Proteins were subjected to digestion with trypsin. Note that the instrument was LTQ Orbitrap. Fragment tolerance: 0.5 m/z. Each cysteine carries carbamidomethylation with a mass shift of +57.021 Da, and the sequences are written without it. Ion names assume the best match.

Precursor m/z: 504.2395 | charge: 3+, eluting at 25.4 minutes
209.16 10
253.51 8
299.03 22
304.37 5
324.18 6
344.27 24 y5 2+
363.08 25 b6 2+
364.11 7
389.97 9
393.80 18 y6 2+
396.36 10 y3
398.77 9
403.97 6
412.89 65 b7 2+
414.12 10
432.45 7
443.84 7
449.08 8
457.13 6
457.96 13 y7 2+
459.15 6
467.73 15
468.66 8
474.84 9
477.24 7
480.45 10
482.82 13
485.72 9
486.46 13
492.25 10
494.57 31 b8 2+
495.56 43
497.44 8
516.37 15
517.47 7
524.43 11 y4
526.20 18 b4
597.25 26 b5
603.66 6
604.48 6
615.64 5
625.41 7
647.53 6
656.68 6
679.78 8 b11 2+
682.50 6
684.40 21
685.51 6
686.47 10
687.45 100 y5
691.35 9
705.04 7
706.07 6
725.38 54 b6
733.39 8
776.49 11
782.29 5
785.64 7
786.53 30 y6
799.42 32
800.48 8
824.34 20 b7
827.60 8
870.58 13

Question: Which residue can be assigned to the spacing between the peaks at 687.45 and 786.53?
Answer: The difference is 99.08, which corresponds to valine (V), residue mass 99.07.

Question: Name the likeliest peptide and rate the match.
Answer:
#1 HIDCAQVYQNEK[+6.0201] - almost certain, 99%